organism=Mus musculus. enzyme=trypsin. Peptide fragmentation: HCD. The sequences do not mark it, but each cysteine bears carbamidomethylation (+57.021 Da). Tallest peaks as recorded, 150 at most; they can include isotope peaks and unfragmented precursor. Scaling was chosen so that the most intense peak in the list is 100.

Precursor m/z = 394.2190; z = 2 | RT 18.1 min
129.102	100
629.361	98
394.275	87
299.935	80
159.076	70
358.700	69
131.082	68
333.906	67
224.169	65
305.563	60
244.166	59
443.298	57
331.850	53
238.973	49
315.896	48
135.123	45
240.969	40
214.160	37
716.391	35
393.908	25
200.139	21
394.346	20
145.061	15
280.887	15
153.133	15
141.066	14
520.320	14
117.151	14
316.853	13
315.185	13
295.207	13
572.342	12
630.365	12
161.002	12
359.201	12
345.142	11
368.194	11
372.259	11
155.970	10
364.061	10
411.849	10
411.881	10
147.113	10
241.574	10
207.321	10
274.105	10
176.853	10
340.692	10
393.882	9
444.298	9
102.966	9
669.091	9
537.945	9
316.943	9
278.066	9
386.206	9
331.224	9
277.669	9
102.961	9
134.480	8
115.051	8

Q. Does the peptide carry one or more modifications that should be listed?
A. No, there is none to report.

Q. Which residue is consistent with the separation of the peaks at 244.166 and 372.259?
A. Observed difference: 128.093. Matching residue: lysine (K). Residue mass: 128.095.

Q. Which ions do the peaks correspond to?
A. 147.113 (y1) | 244.166 (y2) | 372.259 (y3) | 443.298 (y4) | 572.342 (y5) | 629.361 (y6) | 315.185 (y6^2) | 716.391 (y7) | 358.700 (y7^2) | 159.076 (b2) | 345.142 (b4) | 129.102 (y1-18) | 277.669 (y5-18^2) | 141.066 (b2-18) | 131.082 (a2) | 274.105 (int. SGE) | 386.206 (int. GEAK) | 359.201 (y7^2+i) | 444.298 (y4+i) | 630.365 (y6+i)

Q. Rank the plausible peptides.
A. ASGEAKPK
Confidence: 99%

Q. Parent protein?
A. Histone H1.4 (H1-4, P43274), residues 112 to 119; the same sequence is also encoded elsewhere (other genes: 3).

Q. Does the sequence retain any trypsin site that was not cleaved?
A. No missed sites.

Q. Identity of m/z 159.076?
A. That's b2 at m/z 159.076, in other words the first 2 residues (AS), charge 1+.

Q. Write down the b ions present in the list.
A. b2 and b4.